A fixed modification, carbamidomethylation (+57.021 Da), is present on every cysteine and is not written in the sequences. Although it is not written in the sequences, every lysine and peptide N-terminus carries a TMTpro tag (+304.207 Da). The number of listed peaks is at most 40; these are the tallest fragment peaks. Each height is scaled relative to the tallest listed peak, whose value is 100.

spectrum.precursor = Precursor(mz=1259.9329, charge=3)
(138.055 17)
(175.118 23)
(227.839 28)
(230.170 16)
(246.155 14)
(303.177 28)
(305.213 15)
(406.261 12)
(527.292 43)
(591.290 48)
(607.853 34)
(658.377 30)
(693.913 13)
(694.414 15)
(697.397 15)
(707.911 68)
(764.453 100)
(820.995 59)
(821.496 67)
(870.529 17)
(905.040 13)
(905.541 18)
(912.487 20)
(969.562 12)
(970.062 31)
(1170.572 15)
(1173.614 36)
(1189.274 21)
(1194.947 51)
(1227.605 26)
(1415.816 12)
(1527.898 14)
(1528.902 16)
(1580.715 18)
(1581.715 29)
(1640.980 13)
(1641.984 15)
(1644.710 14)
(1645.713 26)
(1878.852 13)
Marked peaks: 175.118 -> y1 +R; 246.155 -> y2 +A; 591.290 -> y5 +PTM(ox); 406.261 -> b1 +T; 607.853 -> b5^2; 658.377 -> b6^2 +T; 707.911 -> b7^2 +V; 1527.898 -> b8 +I; 764.453 -> b8^2; 1640.980 -> b9 +I; 820.995 -> b9^2; 870.529 -> b10^2 +V; 527.292 -> y5-64; 697.397 -> y7-64; 1644.710 -> y15-98; 905.040 -> b11-98^2; 969.562 -> b12-98^2; 694.414 -> int. FNK; 305.213 -> whole tag; 821.496 -> b9^2+i; 905.541 -> b11-98^2+i; 1528.902 -> b8+i; 1641.984 -> b9+i; 1645.713 -> y15-98+i
Peptide candidates:
#1 TFNKDTVIIVS(ph)EPSEDEES(ph)QGLPTM(ox)AR: leaning
#2 TFNKDTVIIVS(ph)EPS(ph)EDEESQGLPTM(ox)AR: doubtful
Organism: Homo sapiens
Precursor neutral mass: 3776.777 Da

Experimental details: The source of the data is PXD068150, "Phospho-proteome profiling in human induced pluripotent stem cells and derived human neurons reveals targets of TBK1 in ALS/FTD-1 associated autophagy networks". Sample species: Homo sapiens. Proteolysis: trypsin. Dissociation method: HCD.